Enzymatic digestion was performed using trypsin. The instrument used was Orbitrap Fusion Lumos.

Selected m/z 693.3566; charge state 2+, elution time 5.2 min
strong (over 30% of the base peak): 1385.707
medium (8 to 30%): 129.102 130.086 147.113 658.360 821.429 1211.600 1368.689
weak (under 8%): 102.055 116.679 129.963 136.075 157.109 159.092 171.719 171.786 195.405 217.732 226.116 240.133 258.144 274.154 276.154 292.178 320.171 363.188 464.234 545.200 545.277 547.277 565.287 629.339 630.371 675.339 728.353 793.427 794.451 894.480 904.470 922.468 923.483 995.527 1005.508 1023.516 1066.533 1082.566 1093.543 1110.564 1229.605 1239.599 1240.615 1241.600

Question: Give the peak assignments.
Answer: 1385.707 precursor | 821.429 b6 | 147.113 y1 | 658.360 b5 | 1211.600 y10-H2O | 129.102 y1-H2O | 130.086 y1-NH3 | 630.371 a5 | 258.144 y2-H2O | 545.277 b4 | 136.075 immonium Y | 363.188 y3 | 1110.564 b9 | 995.527 a8 | 1239.599 b10 | 565.287 y5 | 276.154 y2 | 1082.566 a9 | 922.468 b7 | 464.234 y4 | 320.171 b2 | 894.480 a7 | 1066.533 y9 | 1023.516 b8 | 1093.543 b9-NH3 | 728.353 y6 | 904.470 b7-H2O | 1005.508 b8-H2O | 547.277 y5-H2O | 292.178 a2 | 1229.605 y10 | 226.116 int. PQ | 102.055 immonium E

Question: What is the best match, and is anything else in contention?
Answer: RYPQIYTTSEK (confident, 99%)

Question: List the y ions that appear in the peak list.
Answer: y1, y2, y3, y4, y5, y6, y9 and y10.

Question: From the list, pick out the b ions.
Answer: b2, b4, b5, b6, b7, b8, b9 and b10.

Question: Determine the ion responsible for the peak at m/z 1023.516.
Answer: m/z: 1023.516 | Ion: b8 | Description: the first 8 residues (RYPQIYTT), charge 1+